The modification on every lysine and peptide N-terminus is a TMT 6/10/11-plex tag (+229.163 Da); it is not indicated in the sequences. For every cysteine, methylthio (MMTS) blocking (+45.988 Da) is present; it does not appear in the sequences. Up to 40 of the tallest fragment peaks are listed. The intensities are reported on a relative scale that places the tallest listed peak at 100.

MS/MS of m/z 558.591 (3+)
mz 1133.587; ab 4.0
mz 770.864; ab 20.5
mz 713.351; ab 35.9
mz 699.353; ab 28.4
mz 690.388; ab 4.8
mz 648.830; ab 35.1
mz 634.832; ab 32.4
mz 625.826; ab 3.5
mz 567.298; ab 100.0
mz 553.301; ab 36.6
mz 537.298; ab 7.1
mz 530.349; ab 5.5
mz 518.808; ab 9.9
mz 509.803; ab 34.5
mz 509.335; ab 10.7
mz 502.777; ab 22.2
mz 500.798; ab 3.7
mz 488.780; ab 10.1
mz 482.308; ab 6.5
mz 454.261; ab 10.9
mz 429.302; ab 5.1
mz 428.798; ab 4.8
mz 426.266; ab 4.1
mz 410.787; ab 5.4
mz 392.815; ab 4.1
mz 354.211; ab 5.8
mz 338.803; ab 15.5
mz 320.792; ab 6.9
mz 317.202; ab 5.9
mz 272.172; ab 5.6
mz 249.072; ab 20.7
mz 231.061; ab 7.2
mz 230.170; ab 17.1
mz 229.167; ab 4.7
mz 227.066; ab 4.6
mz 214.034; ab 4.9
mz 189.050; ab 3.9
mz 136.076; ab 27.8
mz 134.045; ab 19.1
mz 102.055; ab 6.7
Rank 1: SHPRPAEEYEDD
P(correct): 0.99
Modifications: only the fixed ones
Formula: C68[13C]4H105N18[15N]O27
Theoretical neutral mass: 1672.7532 Da
Intensity explained: 58%
Backbone bonds with an ion: 8 of 11
Source protein: Titin (Ttn, A2ASS6)
Position in protein: 34081-34092
Taxon: Mus musculus
Precursor neutral mass: 1672.751 Da
Matched peaks:
- 567.30: b8++
- 713.35: b10++
- 648.83: b9++
- 136.08: immonium Y
- 502.78: b7++
- 249.07: y2
- 770.86: b11++
- 134.05: y1
- 230.17: intact tag
- 454.26: b2
- 231.06: y2-H2O
- 102.06: immonium E
- 317.20: b1
- 354.21: b4++
- 690.39: b4-NH3
- 426.27: a2
- 1133.59: b8

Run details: This one is from Mus musculus. Recorded for this sample: strain: C57BL/6J; material: quadriceps muscle; extract: TiO2 phosphopeptide enrichment (acetyl-lysine flow-through); sex: male; mixed groups: young, aged, aged + Corylin, pooled reference. The enzyme used for digestion was trypsin. Spectra from Orbitrap Fusion Lumos.